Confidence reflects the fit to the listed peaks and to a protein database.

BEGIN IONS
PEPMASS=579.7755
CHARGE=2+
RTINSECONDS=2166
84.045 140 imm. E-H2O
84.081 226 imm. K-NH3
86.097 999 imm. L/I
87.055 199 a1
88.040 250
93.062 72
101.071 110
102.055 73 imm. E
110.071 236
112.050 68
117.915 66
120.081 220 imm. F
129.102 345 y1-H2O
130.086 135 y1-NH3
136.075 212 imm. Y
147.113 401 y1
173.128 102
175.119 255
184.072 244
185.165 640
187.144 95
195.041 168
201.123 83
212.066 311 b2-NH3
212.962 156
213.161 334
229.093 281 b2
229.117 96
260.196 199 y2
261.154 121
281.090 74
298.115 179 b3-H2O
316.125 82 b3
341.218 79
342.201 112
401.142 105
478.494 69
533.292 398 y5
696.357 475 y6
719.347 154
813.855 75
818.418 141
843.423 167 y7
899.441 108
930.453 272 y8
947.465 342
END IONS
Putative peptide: NNSFYGSELK
P(correct): 0.99
Modifications: none; Intensity explained: 55%; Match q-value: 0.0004; Taxon: Bos taurus; Order taken from the database: G6-E8

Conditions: Species: Bos taurus. The digestion used trypsin. The mass spectrometer used for acquisition was Q Exactive HF.